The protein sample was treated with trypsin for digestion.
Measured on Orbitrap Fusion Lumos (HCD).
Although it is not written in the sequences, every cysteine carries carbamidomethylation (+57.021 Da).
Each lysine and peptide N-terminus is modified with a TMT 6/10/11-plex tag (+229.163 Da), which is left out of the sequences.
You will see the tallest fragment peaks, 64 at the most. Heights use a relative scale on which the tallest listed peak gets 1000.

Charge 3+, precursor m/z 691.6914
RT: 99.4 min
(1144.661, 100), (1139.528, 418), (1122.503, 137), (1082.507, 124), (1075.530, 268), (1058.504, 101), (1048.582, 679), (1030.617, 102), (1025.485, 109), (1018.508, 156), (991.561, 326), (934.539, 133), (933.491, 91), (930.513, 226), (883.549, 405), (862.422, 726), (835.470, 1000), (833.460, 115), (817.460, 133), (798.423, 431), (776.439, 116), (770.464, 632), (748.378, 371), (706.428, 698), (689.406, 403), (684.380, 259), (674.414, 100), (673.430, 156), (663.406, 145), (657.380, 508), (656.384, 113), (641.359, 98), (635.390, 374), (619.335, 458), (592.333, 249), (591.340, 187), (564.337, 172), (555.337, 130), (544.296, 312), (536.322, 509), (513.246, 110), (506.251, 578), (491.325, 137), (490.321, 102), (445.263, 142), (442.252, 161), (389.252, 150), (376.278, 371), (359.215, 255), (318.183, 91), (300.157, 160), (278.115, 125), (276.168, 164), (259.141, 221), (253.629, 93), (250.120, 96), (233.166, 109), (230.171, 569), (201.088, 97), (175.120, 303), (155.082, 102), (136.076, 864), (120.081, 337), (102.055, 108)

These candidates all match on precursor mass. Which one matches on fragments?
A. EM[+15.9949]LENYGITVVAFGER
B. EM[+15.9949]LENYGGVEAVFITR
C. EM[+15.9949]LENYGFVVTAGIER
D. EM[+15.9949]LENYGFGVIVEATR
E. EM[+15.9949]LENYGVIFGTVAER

EM[+15.9949]LENYGGVEAVFITR, candidate B.

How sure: very strong
Identified fragments: 175.120 = y1, 276.168 = y2, 389.252 = y3, 536.322 = y4, 635.390 = y5, 706.428 = y6, 835.470 = y7, 934.539 = y8, 991.561 = y9, 1048.582 = y10, 359.215 = b1, 506.251 = b2, 619.335 = b3, 748.378 = b4, 862.422 = b5, 1025.485 = b6, 1082.507 = b7, 1139.528 = b8, 259.141 = y2-NH3, 689.406 = y6-NH3, 817.460 = y7-H2O, 442.252 = b2-CH4SO, 555.337 = b3-CH4SO, 684.380 = b4-CH4SO, 798.423 = b5-CH4SO, 1018.508 = b7-CH4SO, 1075.530 = b8-CH4SO, 1122.503 = b8-NH3, 591.340 = a3, 201.088 = EA internal, 250.120 = NY-CO internal, 278.115 = NY internal, 300.157 = VEA internal, 318.183 = AVF internal, 102.055 = imm(E), 120.081 = imm(F), 136.076 = imm(Y), 230.171 = intact tag